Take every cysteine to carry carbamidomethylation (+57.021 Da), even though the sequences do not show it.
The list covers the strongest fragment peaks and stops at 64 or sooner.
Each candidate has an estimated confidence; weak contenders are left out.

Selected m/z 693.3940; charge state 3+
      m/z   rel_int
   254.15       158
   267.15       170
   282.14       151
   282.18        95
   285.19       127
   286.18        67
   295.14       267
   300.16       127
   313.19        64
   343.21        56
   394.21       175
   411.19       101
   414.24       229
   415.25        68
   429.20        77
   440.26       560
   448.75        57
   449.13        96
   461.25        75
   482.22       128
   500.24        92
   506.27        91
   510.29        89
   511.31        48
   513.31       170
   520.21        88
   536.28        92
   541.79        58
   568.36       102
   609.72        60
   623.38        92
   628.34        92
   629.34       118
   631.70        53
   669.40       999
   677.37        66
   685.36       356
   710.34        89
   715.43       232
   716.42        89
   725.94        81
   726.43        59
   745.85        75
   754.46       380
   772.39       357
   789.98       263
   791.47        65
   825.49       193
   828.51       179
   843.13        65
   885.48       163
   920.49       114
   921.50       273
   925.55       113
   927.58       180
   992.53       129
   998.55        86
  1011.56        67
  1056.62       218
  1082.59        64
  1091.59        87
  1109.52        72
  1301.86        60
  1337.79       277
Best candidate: EGLEAAGLPAIEVLFKPPAR
Confidence: 99%
Runners-up: none
Mods: none | Elemental formula: C96H156N24O27 | Error: +1.4 ppm | Bonds covered: 13 of 19 | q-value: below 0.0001 | Source protein: 3-dehydroquinate dehydratase (MXAN_1400, Q1DCG6) | Residues: 83-102 | Protein's organism: Myxococcus xanthus | Neutral mass: 2077.160 Da | Stretches of unproven order: E1-L3, P9-I11, P18-R20
Fragment annotation: 282.14: b3-H2O+; 282.18: LPA internal; 300.16: b3+; 313.19: AAGL internal; 343.21: y3+; 411.19: b4-H2O+; 429.20: b4+; 440.26: y4+; 482.22: b5-H2O+; 500.24: b5+; 510.29: PAIEV internal; 568.36: y5+; 623.38: PAIEVL internal; 669.40: y12++; 715.43: y6+; 725.94: y13++; 754.46: y14++; 789.98: y15++; 825.49: y16++; 828.51: y7+; 927.58: y8+; 1056.62: y9+; 1337.79: y12+

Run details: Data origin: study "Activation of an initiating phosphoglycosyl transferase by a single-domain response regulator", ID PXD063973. The sample originates from Myxococcus xanthus DK 1622. Experimental condition: strain: DK1622 background; material: cells. Digestion enzyme: trypsin. For these measurements the instrument was Orbitrap Exploris 480 and fragmentation was done by HCD.